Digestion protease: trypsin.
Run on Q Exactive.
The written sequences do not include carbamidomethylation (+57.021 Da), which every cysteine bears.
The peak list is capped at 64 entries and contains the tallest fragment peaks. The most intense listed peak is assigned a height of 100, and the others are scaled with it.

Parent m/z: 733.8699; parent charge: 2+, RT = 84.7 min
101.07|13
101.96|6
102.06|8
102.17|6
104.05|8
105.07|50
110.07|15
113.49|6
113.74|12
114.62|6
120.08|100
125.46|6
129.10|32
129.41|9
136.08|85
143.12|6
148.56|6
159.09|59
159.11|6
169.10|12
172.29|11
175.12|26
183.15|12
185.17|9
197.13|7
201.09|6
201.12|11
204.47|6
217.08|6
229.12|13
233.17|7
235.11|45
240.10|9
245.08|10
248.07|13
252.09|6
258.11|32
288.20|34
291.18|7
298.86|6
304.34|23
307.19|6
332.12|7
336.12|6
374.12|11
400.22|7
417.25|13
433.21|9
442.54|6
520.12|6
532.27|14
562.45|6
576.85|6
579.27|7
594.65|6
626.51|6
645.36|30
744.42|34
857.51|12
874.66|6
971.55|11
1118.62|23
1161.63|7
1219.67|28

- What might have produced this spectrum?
  SCTFNLVIDEIR
Match probability: 99%

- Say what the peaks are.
  175.12: y1
288.20: y2
417.25: y3
532.27: y4
645.36: y5
744.42: y6
857.51: y7
971.55: y8
1118.62: y9
1219.67: y10
248.07: b2
400.22: y3-NH3
102.06: immonium E
120.08: immonium F

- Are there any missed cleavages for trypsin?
  It has none.

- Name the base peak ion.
  Assignment for m/z 120.08: immonium F, i.e. the immonium ion of phenylalanine.